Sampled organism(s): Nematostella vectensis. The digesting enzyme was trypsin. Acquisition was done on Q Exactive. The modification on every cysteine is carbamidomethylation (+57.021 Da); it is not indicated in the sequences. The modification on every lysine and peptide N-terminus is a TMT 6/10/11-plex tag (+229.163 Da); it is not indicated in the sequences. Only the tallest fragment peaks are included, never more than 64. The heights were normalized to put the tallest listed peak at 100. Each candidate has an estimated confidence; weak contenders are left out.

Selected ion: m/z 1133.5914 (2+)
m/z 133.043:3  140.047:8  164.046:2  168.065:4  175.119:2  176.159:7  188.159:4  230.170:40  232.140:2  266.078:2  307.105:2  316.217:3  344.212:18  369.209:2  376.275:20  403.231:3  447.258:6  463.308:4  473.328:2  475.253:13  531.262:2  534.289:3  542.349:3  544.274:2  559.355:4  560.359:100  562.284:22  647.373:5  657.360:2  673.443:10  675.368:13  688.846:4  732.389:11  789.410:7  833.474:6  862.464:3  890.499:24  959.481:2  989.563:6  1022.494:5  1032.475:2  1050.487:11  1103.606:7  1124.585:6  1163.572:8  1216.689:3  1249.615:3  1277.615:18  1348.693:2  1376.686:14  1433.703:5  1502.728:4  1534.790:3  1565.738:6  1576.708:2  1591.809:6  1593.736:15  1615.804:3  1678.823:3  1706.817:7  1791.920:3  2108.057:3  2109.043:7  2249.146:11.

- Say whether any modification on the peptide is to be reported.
  Negative.

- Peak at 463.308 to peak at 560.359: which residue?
  The two peaks differ by 97.051; this matches proline (P), residue mass 97.053.

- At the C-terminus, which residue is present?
  K = lysine.

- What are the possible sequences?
  NMSLGGTCLNVGCIPSK [99%]

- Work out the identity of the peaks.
  376.275 = y1 | 463.308 = y2 | 560.359 = y3 | 673.443 = y4 | 833.474 = y5 | 890.499 = y6 | 989.563 = y7 | 1103.606 = y8 | 1216.689 = y9 | 1534.790 = y12 | 1591.809 = y13 | 1791.920 = y15 | 344.212 = b1 | 475.253 = b2 | 562.284 = b3 | 675.368 = b4 | 732.389 = b5 | 789.410 = b6 | 1050.487 = b8 | 1163.572 = b9 | 1277.615 = b10 | 1376.686 = b11 | 1433.703 = b12 | 1593.736 = b13 | 1706.817 = b14 | 542.349 = y3-H2O | 544.274 = b3-H2O | 657.360 = b4-H2O | 1032.475 = b8-H2O | 1576.708 = b13-NH3 | 316.217 = a1 | 447.258 = a2 | 534.289 = a3 | 647.373 = a4 | 1022.494 = a8 | 1249.615 = a10 | 1348.693 = a11 | 1565.738 = a13 | 1678.823 = a14 | 1124.585 = precursor-H2O 2+ | 133.043 = imm. C(cam) | 230.170 = cleaved tag

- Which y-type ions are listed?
  y1, y2, y3, y4, y5, y6, y7, y8, y9, y12, y13 and y15.

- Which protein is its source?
  Dihydrolipoyl dehydrogenase (NEMVEDRAFT_v1g177276, A7RFT6), residues 75 to 91.